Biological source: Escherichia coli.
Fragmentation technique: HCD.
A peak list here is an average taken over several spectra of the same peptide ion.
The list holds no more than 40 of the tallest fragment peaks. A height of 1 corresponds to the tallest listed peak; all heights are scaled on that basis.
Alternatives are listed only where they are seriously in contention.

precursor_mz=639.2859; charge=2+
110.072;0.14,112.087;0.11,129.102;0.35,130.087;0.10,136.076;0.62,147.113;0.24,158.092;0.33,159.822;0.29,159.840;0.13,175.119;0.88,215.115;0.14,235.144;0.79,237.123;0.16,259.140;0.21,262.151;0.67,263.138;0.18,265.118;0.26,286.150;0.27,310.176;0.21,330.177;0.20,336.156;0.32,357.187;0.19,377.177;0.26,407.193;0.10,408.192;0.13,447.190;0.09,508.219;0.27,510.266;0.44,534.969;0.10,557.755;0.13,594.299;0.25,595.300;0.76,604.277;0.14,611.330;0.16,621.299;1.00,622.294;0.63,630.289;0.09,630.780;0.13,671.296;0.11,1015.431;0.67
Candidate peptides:
1) YVSEQHEEEK (high)
Modified residues: none
Bond coverage: 4 of 9
Source protein: Bacterial non-heme ferritin (ftnA, P0A998)
Order taken from the database: S3-Q5, H6-E9
Peak assignments:
110.072 → imm. H
129.102 → y1-H2O
130.087 → y1-NH3
136.076 → imm. Y
147.113 → y1
235.144 → a2
263.138 → b2
336.156 → y5^2
508.219 → y8^2
557.755 → y9^2
630.289 → parent-H2O^2
630.780 → parent-NH3^2
671.296 → y5
1015.431 → y8